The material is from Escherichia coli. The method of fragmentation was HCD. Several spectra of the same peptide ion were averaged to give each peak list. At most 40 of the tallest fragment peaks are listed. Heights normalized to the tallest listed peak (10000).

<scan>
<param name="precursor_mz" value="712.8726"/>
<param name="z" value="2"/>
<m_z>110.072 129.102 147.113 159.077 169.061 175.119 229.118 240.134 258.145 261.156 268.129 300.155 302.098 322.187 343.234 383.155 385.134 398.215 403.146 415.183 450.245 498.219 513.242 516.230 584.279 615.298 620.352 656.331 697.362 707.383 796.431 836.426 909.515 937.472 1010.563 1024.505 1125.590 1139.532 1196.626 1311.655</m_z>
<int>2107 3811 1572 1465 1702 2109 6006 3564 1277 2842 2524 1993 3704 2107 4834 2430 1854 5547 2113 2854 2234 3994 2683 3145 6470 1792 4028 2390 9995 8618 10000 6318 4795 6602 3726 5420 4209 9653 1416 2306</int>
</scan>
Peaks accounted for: 147.113 = y1, 261.156 = y2, 398.215 = y3, 513.242 = y4, 584.279 = y5, 697.362 = y6, 796.431 = y7, 909.515 = y8, 1010.563 = y9, 1125.590 = y10, 1196.626 = y11, 1311.655 = y12, 656.331 = y12²⁺, 229.118 = b2, 300.155 = b3, 415.183 = b4, 516.230 = b5, 129.102 = y1-H2O, 498.219 = b5-H2O, 302.098 = internal DAD, 403.146 = internal DADT, 110.072 = imm(H)
Likeliest peptide: LDADTLVIADHNK
Confidence: 0.99
Competing matches: -
Chemical formula: C61H101N17O22